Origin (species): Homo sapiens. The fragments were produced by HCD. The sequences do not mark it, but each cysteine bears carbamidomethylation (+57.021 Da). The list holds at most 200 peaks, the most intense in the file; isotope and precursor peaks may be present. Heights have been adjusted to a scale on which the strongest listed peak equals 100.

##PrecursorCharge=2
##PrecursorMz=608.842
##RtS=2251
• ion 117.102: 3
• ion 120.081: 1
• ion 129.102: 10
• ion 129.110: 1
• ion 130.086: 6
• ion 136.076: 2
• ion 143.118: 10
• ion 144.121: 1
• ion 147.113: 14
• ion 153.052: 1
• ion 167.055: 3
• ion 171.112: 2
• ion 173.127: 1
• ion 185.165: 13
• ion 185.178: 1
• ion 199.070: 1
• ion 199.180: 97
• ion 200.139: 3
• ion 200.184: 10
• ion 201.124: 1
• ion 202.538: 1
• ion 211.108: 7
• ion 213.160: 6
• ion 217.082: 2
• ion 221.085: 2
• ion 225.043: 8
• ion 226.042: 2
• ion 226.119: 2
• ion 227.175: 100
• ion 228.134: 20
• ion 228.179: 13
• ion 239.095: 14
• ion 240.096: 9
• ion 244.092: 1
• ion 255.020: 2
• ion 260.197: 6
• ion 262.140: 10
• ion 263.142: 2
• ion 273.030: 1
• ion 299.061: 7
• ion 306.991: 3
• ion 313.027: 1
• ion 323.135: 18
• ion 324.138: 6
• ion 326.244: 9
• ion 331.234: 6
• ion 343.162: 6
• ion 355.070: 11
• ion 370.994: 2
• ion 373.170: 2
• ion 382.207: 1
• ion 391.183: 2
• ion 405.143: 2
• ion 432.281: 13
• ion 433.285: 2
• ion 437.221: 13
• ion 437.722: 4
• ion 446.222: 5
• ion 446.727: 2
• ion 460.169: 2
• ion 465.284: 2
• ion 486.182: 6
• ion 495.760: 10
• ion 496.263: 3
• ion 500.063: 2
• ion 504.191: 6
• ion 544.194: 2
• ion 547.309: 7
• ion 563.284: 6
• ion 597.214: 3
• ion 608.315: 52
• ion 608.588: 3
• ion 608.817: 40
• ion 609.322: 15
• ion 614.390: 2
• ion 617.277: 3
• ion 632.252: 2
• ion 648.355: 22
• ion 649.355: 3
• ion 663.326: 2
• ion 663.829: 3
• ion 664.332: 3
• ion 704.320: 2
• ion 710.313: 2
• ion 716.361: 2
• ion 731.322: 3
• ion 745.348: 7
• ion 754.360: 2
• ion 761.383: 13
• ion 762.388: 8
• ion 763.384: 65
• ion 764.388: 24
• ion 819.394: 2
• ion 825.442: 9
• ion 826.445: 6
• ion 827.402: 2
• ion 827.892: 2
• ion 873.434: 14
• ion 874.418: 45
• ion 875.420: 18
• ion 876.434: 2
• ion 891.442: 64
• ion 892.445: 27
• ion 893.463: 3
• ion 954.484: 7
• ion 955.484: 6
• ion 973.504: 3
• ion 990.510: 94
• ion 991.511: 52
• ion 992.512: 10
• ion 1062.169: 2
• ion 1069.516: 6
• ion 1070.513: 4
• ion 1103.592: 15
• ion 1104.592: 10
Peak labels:
147.113: y1
260.197: y2
331.234: y3
432.281: y4
547.309: y5
648.355: y6
763.384: y7
891.442: y8
446.222: y8²⁺
990.510: y9
495.760: y9²⁺
1103.592: y10
227.175: b2
326.244: b3
129.102: y1-H2O
130.086: y1-NH3
873.434: y8-H2O
874.418: y8-NH3
437.221: y8-H2O²⁺
199.180: a2
185.165: int LV-CO
199.070: int DT-H2O
200.139: int VQ-CO
213.160: int LV
217.082: int DT
228.134: int VQ
244.092: int QD
343.162: int VQD
460.169: int QDTD
200.184: a2+i
228.179: b2+i
433.285: y4+i
437.722: y8-H2O²⁺+i
446.727: y8²⁺+i
496.263: y9²⁺+i
649.355: y6+i
764.388: y7+i
875.420: y8-NH3+i
892.445: y8+i
991.511: y9+i
992.512: y9+2i
1104.592: y10+i
Assignment: ILVQDTDTALK (confidence 0.99)
Monoisotopic mass: 1215.6711 Da
Precursor neutral mass: 1215.669 Da
Order not fixed by the main ion series: none